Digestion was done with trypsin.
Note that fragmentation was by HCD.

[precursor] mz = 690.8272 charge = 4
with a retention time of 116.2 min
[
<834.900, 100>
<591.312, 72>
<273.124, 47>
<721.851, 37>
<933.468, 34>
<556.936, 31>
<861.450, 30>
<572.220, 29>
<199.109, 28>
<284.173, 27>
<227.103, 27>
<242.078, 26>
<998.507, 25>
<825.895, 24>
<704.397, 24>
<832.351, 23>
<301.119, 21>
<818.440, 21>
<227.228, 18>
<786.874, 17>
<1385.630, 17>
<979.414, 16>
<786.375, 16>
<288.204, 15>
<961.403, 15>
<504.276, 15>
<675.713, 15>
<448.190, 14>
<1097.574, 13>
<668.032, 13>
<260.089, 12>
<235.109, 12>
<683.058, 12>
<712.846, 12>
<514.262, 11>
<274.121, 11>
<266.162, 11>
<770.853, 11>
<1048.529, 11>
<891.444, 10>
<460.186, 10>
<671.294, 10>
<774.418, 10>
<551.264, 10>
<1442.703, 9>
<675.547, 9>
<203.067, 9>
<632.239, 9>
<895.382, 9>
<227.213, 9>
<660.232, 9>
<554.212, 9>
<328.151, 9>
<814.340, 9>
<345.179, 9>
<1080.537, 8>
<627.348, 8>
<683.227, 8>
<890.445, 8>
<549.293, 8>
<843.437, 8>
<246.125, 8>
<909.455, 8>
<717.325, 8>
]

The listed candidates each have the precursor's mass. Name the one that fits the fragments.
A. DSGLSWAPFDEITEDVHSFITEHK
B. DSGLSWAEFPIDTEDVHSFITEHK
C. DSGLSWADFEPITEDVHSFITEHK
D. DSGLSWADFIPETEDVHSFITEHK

Answer: D, DSGLSWADFIPETEDVHSFITEHK. Ion matches (b and y): 13 for A, 13 for B, 16 for C and 19 for D.

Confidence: firm
Explained peaks:
m/z 834.900: y14²⁺
m/z 721.851: y12²⁺
m/z 556.936: y14³⁺
m/z 861.450: y7
m/z 572.220: int. PETED
m/z 199.109: int. PE-CO
m/z 284.173: y2
m/z 227.103: int. PE
m/z 242.078: b3-H2O
m/z 998.507: y8
m/z 825.895: y14-H2O²⁺
m/z 832.351: b8
m/z 786.874: y13²⁺ 13C
m/z 979.414: b9
m/z 786.375: y13²⁺
m/z 961.403: b9-H2O
m/z 1097.574: y9
m/z 260.089: b3
m/z 235.109: int. SF
m/z 712.846: y12-H2O²⁺
m/z 514.262: y4
m/z 274.121: int. SW
m/z 266.162: y2-H2O
m/z 891.444: y15²⁺
m/z 460.186: int. SWAD
m/z 671.294: int. PETEDV
m/z 774.418: y6
m/z 1442.703: y12
m/z 203.067: b2
m/z 328.151: int. PET
m/z 814.340: b8-H2O
m/z 345.179: int. SGLS
m/z 627.348: y5
m/z 549.293: y9²⁺
m/z 843.437: y7-H2O
m/z 246.125: int. SW-CO
m/z 717.325: b7